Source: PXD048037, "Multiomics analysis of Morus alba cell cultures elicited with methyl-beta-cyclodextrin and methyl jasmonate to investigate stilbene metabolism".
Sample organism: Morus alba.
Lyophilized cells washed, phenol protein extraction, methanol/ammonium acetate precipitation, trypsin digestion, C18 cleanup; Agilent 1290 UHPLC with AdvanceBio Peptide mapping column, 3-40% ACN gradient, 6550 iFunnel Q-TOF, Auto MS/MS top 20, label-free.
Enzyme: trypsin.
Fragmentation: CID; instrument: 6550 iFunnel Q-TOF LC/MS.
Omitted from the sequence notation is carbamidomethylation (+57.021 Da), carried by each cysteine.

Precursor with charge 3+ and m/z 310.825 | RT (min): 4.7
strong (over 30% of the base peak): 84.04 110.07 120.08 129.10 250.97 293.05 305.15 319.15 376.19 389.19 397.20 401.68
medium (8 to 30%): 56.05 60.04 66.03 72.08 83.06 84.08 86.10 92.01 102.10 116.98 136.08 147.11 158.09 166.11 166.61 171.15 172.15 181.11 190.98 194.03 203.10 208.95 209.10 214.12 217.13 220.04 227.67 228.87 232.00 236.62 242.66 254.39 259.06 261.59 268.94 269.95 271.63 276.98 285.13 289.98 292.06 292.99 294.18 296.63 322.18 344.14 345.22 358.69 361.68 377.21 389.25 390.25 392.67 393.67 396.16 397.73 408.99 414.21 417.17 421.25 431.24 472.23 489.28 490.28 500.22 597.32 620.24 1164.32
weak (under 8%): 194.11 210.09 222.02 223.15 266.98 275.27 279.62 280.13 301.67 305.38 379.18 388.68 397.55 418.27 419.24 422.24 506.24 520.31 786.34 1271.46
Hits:
* HAYQHFK 0.98
Cleavages seen: 5 of 6; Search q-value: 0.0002; Source protein: Aspartyl aminopeptidase (L484_002684, W9S8L4); Position in protein: 485-491; Measured neutral mass: 929.453 Da
Explained peaks:
- 147.11: y1
- 294.18: y2
- 431.24: y3
- 361.68: y5²⁺
- 397.20: y6²⁺
- 209.10: b2
- 500.22: b4
- 319.15: b5²⁺
- 392.67: b6²⁺
- 129.10: y1-H2O
- 414.21: y3-NH3
- 271.63: y4-NH3²⁺
- 620.24: b5-NH3
- 181.11: a2
- 472.23: a4
- 305.15: parent-NH3³⁺
- 84.04: imm Q-NH3
- 110.07: imm H
- 120.08: imm F